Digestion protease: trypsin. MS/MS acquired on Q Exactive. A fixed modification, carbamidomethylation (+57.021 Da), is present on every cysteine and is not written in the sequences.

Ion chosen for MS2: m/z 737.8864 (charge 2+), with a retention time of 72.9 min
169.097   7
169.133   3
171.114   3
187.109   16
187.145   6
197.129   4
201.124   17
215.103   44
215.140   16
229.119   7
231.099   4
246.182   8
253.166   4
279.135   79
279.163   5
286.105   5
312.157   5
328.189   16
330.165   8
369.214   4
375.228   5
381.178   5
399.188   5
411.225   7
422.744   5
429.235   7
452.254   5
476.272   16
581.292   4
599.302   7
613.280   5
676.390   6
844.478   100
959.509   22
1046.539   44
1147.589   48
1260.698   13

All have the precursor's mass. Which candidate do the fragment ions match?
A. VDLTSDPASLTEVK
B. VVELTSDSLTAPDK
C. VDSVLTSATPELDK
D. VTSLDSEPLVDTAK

A, peptide VDLTSDPASLTEVK. Matched b and y fragment ions: 12 for A, 2 for B, 2 for C and 2 for D.

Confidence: 0.99
Explained peaks: 169.10: internal PA | 187.11: a2+ | 187.15: internal LT-CO | 197.13: internal LT-H2O | 201.12: internal SL | 215.10: b2+ | 215.14: internal LT | 229.12: internal DL | 231.10: internal TE | 246.18: y2+ | 312.16: internal DLT-H2O | 328.19: b3+ | 330.17: internal DLT | 369.21: internal PASL | 375.23: y3+ | 411.23: b4-H2O+ | 422.74: y8++ | 429.24: b4+ | 476.27: y4+ | 599.30: internal PASLTE | 613.28: b6-H2O+ | 676.39: y6+ | 844.48: y8+ | 959.51: y9+ | 1046.54: y10+ | 1147.59: y11+